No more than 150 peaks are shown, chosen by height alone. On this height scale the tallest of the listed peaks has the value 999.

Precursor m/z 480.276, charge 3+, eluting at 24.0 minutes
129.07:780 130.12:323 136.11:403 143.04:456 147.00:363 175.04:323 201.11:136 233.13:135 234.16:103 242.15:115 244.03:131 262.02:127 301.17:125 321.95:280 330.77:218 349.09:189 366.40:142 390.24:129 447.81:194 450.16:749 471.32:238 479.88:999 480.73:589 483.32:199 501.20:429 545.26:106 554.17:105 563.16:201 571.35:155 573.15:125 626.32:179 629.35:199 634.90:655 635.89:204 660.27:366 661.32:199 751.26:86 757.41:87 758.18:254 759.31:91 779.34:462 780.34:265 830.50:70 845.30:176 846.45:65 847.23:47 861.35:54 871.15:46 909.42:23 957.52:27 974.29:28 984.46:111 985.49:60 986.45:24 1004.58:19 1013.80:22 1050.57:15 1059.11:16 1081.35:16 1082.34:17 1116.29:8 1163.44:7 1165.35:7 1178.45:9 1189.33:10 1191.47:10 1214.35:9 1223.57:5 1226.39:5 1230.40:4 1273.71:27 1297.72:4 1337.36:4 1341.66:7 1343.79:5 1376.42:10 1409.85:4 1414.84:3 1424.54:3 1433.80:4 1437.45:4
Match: AVQRPLNPLTSSR
Estimated confidence: 99%
Could also be: none
Monoisotopic mass: 1437.8052 Da
Bonds covered: 8 of 12
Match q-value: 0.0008
Measured neutral mass: 1437.806 Da
Stretches of unproven order: A1-V2, Q3-R4, P5-N7
Identified fragments: 143.04 -> a2 | 175.04 -> y1 | 244.03 -> y2-H2O | 262.02 -> y2 | 330.77 -> y6++ | 349.09 -> y3 | 390.24 -> b7++ | 450.16 -> y4 | 545.26 -> y5-H2O | 563.16 -> y5 | 626.32 -> y11-NH3++ or y11-H2O++ | 634.90 -> y11++ | 660.27 -> y6 | 661.32 -> y6 isotope | 779.34 -> b7 | 780.34 -> b7 isotope | 984.46 -> y9 | 985.49 -> y9 isotope

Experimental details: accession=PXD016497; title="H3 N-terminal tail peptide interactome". The origin of the sample is Xenopus laevis. Sample details: material: egg extract; extract: biotinylated H3.3 N-terminal tail peptide pull-down, streptavidin beads. Digestion was done with trypsin. Data were collected with HCD fragmentation on Orbitrap Fusion. Fragment m/z values are accurate only to about 0.5.